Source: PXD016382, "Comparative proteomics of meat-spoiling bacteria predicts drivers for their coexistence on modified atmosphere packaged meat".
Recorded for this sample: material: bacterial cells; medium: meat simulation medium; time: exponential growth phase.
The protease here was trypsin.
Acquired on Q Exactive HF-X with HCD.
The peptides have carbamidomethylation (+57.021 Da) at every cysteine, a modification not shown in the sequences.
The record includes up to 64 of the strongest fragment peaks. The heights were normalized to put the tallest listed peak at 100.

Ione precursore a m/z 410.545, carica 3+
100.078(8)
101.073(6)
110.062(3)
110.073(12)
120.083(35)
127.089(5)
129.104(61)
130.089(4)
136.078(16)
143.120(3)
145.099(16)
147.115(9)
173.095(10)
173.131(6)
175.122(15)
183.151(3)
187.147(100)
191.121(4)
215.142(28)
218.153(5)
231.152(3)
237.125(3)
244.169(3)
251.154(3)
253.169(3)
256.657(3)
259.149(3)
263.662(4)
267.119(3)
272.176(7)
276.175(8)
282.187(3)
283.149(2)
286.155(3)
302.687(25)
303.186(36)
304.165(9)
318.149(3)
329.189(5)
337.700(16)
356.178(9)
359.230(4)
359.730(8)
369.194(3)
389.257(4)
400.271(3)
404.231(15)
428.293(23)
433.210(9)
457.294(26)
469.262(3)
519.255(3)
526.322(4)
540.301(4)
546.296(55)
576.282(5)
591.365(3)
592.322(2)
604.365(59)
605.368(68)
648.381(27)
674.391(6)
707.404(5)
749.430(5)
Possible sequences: {"AFHLANGDTQR": "90%"}
Modified residues: none
Theoretical neutral mass: 1228.5949 Da
Explained intensity: 14%
Cleavages seen: 7 of 10
From protein: Probable glycine dehydrogenase (decarboxylating) subunit 2 (gcvPB, A0A2X0QD22)
Protein positions: 153-163
Protein's organism: Brochothrix thermosphacta
Neutral mass: 1228.613 Da
Peak assignments: 101.073: immonium Q, 110.073: immonium H, 120.083: immonium F, 175.122: y1, 191.121: a2, 286.155: y2-NH3, 356.178: b3, 404.231: y3, 469.262: b4, 519.255: y4, 540.301: b5, 576.282: y5